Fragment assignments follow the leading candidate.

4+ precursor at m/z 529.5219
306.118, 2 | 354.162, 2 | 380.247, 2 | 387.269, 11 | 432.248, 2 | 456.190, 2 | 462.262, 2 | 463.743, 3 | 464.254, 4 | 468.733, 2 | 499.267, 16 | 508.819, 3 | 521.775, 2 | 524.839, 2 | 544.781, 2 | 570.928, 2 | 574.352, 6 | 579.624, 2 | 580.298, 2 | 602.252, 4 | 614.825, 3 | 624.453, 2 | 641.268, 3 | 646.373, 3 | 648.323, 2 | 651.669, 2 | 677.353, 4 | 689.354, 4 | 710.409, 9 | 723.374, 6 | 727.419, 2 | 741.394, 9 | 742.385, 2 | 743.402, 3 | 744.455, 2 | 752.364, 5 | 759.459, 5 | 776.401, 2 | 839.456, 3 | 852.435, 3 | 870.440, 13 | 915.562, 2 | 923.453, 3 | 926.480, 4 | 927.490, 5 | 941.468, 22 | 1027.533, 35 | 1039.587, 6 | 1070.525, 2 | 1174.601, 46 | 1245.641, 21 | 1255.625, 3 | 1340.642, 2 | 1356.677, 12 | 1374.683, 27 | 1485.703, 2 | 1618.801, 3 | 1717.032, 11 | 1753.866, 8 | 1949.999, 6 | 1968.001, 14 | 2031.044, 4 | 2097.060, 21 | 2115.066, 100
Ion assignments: {"387.269": "y3 +LVR", "710.409": "y5 +HW", "839.456": "y6 +E", "926.480": "y7 +S", "463.743": "y7^2+", "1027.533": "y8 +T", "1174.601": "y9 +F", "1245.641": "y10 +A", "1374.683": "y11 +E", "752.364": "y12^2+ +E", "1753.866": "y14 +HL", "1968.001": "y15 +K(+86.04)", "499.267": "b3 +FK(+86.04)H", "741.394": "b5 +LE", "870.440": "b6 +E", "941.468": "b7 +A", "544.781": "b8^2+ +F", "1356.677": "y11-H2O", "1485.703": "y12-H2O", "1949.999": "y15-H2O", "723.374": "b5-H2O", "852.435": "b6-H2O", "923.453": "b7-H2O", "1070.525": "b8-H2O", "2115.066": "parent", "927.490": "y7 isotope"}
Likeliest peptide: FK(+86.04)HLEEAFTSEHWLVR [very likely]
PTMs: hydroxyisobutyrylation on K2 | Formula: C99H143N25O27 | Precursor mass error: -0.0 ppm | Share of listed intensity explained: 74% | Backbone bonds with an ion: 12 of 15 | Precursor neutral mass: 2114.058 Da

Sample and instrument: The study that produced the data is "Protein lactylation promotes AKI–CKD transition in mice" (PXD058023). Sample organism: Mus musculus. Sample conditions: material: kidney. The enzyme used for digestion was trypsin. Data acquired on timsTOF Pro. Fragment peaks have been charge-reduced to 1+ wherever their charge could be determined.